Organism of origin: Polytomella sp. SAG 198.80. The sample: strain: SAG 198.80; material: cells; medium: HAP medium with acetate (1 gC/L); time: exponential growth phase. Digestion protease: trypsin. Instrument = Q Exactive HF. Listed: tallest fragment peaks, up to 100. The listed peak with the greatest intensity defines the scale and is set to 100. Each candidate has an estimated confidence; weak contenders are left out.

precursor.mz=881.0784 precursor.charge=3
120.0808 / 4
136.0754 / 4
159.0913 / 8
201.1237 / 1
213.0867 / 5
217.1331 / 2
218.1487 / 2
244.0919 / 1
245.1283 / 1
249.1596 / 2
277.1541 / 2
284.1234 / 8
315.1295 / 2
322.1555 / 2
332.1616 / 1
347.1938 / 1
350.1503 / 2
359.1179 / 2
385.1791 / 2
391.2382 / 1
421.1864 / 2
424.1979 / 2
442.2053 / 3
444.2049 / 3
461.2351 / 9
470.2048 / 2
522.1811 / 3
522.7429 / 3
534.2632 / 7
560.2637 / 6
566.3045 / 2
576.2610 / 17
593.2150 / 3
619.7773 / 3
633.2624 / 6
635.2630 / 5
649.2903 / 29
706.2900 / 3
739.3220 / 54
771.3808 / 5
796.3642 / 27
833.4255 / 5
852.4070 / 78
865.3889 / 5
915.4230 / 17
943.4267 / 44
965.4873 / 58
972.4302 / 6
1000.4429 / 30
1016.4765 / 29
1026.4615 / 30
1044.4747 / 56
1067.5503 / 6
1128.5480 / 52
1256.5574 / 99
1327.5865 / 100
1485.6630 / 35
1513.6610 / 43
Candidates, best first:
1. VRYDDFFTPDAWYILYDNEAK [high, 99%]
Modifications: none; Formula: C125H169N27O37; Calculated mass: 2640.2173 Da; Precursor error: -1.5 ppm; Cleavages seen: 15 of 20; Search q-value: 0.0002
Assigned peaks: b2-NH3++ at 120.0808 | imm. Y at 136.0754 | imm. W at 159.0913 | y2-NH3 at 201.1237 | internal PD at 213.0867 | y2 at 218.1487 | internal NE at 244.0919 | internal YI-CO at 249.1596 | internal YI at 277.1541 | internal PDA at 284.1234 | internal NEA at 315.1295 | internal WY-CO at 322.1555 | y3 at 347.1938 | internal WY at 350.1503 | internal DNE at 359.1179 | a3 at 391.2382 | internal AWY at 421.1864 | y4-NH3 at 444.2049 | y4 at 461.2351 | internal PDAW at 470.2048 | internal YDNE at 522.1811 | b8++ at 522.7429 | b4 at 534.2632 | y5 at 576.2610 | b10-H2O++ at 619.7773 | internal PDAWY at 633.2624 | b5 at 649.2903 | y6 at 739.3220 | b6 at 796.3642 | y7 at 852.4070 | b7 at 943.4267 | y8 at 965.4873 | a8 at 1016.4765 | b8-H2O at 1026.4615 | b8 at 1044.4747 | y9 at 1128.5480 | b10 at 1256.5574 | b11 at 1327.5865 | b12 at 1513.6610